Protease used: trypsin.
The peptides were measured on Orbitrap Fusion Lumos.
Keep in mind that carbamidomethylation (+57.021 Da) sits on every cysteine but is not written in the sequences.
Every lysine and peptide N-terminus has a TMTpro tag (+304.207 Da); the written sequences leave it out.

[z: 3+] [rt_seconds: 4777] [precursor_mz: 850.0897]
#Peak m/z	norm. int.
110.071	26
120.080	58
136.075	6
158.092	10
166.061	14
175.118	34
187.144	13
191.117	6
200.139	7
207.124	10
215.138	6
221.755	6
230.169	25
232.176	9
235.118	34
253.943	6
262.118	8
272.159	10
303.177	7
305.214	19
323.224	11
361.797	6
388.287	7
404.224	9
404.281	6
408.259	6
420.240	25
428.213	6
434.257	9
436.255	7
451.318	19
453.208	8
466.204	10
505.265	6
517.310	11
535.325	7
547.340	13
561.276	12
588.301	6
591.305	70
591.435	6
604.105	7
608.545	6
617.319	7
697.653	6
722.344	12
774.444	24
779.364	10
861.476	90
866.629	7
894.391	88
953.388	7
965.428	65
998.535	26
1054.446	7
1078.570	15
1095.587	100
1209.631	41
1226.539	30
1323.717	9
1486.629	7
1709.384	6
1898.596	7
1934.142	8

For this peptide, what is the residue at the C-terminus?
Arginine (R).

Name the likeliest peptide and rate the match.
{"DGNMGDAFNINPHSGSIITQR": "near certain"}

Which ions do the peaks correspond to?
H immonium = 110.07, F immonium = 120.08, y1-NH3 = 158.09, y1 = 175.12, internal-IT-CO = 187.14, internal-PH-CO = 207.12, internal-IT = 215.14, internal-PH = 235.12, internal-FN = 262.12, y2 = 303.18, tag ion = 305.21, y3 = 404.22, b1 = 420.24, internal-PHSGS = 466.20, y4 = 517.31, b3 = 591.31, b4 = 722.34, y7 = 774.44, b5 = 779.36, y8 = 861.48, b6 = 894.39, b7 = 965.43, y9 = 998.54, y10-NH3 = 1078.57, y10 = 1095.59, y11 = 1209.63, b9 = 1226.54

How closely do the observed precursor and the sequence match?
The error is +0.5 ppm, given a calculated m/z of 850.0893.

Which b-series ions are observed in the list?
b1, b3, b4, b5, b6, b7 and b9.